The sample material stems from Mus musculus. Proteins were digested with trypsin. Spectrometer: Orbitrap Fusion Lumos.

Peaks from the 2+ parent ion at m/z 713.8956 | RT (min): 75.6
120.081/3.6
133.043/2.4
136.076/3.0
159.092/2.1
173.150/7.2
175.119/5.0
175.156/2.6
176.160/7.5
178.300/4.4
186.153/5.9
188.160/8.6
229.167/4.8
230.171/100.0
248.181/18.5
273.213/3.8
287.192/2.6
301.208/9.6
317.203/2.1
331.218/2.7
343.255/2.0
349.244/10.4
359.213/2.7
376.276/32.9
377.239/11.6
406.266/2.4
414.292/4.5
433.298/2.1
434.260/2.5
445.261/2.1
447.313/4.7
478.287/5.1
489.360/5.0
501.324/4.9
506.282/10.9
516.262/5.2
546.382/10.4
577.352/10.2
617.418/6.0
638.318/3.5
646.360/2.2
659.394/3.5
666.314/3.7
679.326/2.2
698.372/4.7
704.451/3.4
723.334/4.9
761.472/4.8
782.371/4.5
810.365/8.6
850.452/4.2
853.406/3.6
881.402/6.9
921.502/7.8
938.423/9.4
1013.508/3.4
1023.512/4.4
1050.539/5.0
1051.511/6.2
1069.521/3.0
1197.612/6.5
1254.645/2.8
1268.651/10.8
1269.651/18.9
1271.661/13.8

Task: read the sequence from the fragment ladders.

The precursor ion (m/z 713.8956, charge 2+) has a neutral mass of 1425.777 Da.

The y ions, taken from the C-terminus, build up from water plus a proton (19.018):
y1 376.276: +357.258 = K(+229.16)
y2 489.360: +113.084 = L/I
y3 546.382: +57.022 = G
y4 617.418: +71.036 = A
y5 704.451: +87.033 = S
y6 761.472: +57.021 = G
y7 921.502: +160.030 = C(+57.02)
y8 1050.539: +129.037 = E
Delta (MH+ - last y): 376.24 = F with the terminal +229.16

For the b series, read from the N-terminus and start from a proton (1.007):
b1 377.239: +376.232 = F with the terminal +229.16
b2 506.282: +129.043 = E
b3 666.314: +160.032 = C(+57.02)
b4 723.334: +57.020 = G
b5 810.365: +87.031 = S
b6 881.402: +71.037 = A
b7 938.423: +57.021 = G
b8 1051.511: +113.088 = L/I
Last b ion to MH+ minus water: 357.26 = K(+229.16)

The matched sequence, [+229.1629]-FEC[+57.0215]GSAGLK[+229.1629], has a theoretical mass of 1425.769 Da. The steps do not tell L from I, so the letters chosen there are not shown by the ladders.

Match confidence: 0.99
Fragment ions: 376.276: y1+ +K[+229.1629], 489.360: y2+ +L, 546.382: y3+ +G, 617.418: y4+ +A, 704.451: y5+ +S, 761.472: y6+ +G, 921.502: y7+ +C[+57.0215], 1050.539: y8+ +E, 377.239: b1+ +[+229.1629]-F, 506.282: b2+ +E, 666.314: b3+ +C[+57.0215], 723.334: b4+ +G, 810.365: b5+ +S, 881.402: b6+ +A, 938.423: b7+ +G, 1051.511: b8+ +L, 349.244: a1+, 478.287: a2+, 638.318: a3+, 782.371: a5+, 853.406: a6+, 1023.512: a8+, 120.081: F immonium, 133.043: C(cam) immonium, 230.171: tag ion